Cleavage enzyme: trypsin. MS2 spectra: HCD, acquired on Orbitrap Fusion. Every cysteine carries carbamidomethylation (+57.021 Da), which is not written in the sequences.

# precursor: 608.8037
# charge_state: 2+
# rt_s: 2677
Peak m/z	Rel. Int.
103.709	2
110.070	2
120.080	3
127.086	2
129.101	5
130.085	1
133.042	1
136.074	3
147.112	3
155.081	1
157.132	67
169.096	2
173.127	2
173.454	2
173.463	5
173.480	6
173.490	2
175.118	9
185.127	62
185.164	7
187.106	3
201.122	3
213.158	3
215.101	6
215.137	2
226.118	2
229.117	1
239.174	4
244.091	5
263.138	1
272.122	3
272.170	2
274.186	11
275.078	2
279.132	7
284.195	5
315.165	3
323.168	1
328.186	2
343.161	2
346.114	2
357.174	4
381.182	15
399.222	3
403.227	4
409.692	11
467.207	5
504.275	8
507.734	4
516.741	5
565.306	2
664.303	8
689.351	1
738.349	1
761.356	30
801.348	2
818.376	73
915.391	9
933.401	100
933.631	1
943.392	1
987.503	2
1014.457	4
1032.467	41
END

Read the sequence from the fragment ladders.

At charge 2+, a precursor m/z of 608.8037 gives a neutral mass of 1215.593 Da.

y-ion ladder, read starting at the C-terminus, from H2O plus a proton (19.018):
y1 175.118: +156.100 = R
y2 274.186: +99.068 = V
y3 403.227: +129.041 = E
y4 504.275: +101.048 = T
y5 664.303: +160.028 = C(+57.02)
y6 761.356: +97.053 = P
y7 818.376: +57.020 = G
y8 933.401: +115.025 = D
y9 1032.467: +99.066 = V
Interval from the last y ion to the full peptide (MH+): 184.13 = a gap consistent with A + L/I

From the N-terminus, the b series, with one proton (1.007) as its origin:
b2 185.127: +184.120 = a gap consistent with A + L/I
b3 284.195: +99.068 = V
b4 399.222: +115.027 = D

So far the sequence reads <gap 184.120>VDGPCTEVR, with masses in place of the unread parts.

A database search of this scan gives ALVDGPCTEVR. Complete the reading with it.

Gap 184.120 -> AL (184.121)
Calculated mass 1215.592 Da; observed 1215.593 Da.

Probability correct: 99%
Peaks accounted for:
mz,ion
127.086,int. GP-CO
133.042,imm(C(cam))
155.081,int. GP
157.132,a2
175.118,y1
185.127,b2
185.164,int. LV-CO
187.106,int. VD-CO
201.122,int. EV-CO
213.158,int. LV
215.101,int. VD
229.117,int. EV
272.122,int. VDG
274.186,y2
284.195,b3
328.186,int. LVD
381.182,y6++
399.222,b4
403.227,y3
409.692,y7++
467.207,y8++
504.275,y4
507.734,y9-H2O++
516.741,y9++
664.303,y5
761.356,y6
801.348,y7-NH3
818.376,y7
915.391,y8-H2O
933.401,y8
1014.457,y9-H2O
1032.467,y9